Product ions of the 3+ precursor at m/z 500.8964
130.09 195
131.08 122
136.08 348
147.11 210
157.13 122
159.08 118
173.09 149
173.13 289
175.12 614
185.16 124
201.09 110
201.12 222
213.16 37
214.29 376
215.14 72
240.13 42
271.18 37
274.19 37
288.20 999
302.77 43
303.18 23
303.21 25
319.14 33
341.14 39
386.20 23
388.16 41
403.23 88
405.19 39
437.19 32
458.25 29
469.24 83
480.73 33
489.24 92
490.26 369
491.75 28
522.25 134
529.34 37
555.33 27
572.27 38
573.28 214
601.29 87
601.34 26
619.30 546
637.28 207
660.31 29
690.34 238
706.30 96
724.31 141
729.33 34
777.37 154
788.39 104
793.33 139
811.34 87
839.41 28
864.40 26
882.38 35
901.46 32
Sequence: M(ox)RAFN(deam)SSAESDLR [secure]
Modified residues: oxidation on M1 and deamidation on N5 | Formula: C60H97N19O24S | Monoisotopic mass: 1499.6675 Da | Matched intensity: 63% | Order not fixed by the main ion series: M1-F4
Interpreted peaks: 131.08 (int(SA-CO)), 159.08 (int(SA)), 173.09 (int(AE-CO)), 175.12 (y1+), 201.09 (int(AE)), 271.18 (y2-NH3+), 288.20 (y2+), 319.14 (b5++), 386.20 (y3-NH3+), 403.23 (y3+), 458.25 (b4-CH4SO+), 490.26 (y4+), 522.25 (b4+), 573.28 (b5-CH4SO+), 601.29 (y5-H2O+), 619.30 (y5+), 637.28 (b5+), 660.31 (b6-CH4SO+), 690.34 (y6+), 706.30 (b6-H2O+), 724.31 (b6+), 777.37 (y7+), 793.33 (b7-H2O+), 811.34 (b7+), 864.40 (y8+), 882.38 (b8+)

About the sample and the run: Proteins were digested with trypsin. Instrument used: Q Exactive.